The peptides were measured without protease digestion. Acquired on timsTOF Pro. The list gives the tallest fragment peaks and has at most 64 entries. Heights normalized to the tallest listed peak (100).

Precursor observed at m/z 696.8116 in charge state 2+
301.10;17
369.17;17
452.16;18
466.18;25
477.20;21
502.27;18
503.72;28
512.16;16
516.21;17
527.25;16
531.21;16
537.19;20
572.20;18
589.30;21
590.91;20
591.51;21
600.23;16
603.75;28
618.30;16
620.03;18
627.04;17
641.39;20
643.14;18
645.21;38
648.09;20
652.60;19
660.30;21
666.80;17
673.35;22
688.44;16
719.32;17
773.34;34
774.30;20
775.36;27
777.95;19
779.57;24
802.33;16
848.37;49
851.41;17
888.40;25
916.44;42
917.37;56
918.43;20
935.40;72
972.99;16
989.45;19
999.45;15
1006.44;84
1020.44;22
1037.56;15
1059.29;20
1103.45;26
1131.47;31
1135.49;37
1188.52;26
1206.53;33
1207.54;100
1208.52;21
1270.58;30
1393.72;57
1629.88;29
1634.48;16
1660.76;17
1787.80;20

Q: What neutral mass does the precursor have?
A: Neutral mass: 1391.609 Da; formula: (m/z − 1.00728) × 2.

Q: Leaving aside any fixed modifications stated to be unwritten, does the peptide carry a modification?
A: The answer is no.

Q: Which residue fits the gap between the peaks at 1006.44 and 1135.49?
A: The observed gap, 129.05, agrees with the residue mass of glutamate (E), 129.04.

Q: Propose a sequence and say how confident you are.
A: SVAEASKNETGGGEG
Confidence in the match: 0.99

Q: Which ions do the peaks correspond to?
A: b4-H2O at 369.17, y6 at 477.20, y11 2+ at 503.72, b6-H2O at 527.25, b7 at 673.35, y9 at 848.37, b9 at 916.44, y10 at 935.40, y11 at 1006.44, y12 at 1135.49, y13-H2O at 1188.52, y13 at 1206.53

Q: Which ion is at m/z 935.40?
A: m/z 935.40 is assigned as y10, that is, the last 10 residues (SKNETGGGEG), charge 1+.